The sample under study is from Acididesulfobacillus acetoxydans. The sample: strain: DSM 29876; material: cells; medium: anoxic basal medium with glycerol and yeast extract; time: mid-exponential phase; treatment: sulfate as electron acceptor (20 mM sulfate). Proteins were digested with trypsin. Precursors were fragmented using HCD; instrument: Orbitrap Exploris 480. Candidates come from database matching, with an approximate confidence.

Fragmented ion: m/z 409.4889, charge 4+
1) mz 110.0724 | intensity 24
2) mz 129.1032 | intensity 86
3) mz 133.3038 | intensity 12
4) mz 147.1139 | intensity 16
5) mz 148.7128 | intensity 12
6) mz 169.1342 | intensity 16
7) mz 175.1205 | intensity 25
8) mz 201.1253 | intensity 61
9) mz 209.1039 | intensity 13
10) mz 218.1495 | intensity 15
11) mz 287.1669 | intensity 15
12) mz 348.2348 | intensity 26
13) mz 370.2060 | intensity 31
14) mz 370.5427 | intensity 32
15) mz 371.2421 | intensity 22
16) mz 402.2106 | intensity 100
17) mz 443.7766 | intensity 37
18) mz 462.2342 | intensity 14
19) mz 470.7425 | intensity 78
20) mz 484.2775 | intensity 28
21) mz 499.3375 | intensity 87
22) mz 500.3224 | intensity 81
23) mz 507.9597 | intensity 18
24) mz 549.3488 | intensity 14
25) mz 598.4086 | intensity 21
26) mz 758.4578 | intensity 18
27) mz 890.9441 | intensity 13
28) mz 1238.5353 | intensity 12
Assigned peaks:
175.1205: y1 +R
371.2421: y3 +VP
499.3375: y4 +K
598.4086: y5 +V
348.2348: y6++ +P
402.2106: b6++
470.7425: b7++ +H
462.2342: b7-NH3++
110.0724: Imm-H
Matches:
- RFLRDDHPVKVPR [near certain]
Modified residues: none | Theoretical neutral mass: 1633.9165 Da | Share of listed intensity explained: 43% | Taxon: Acididesulfobacillus acetoxydans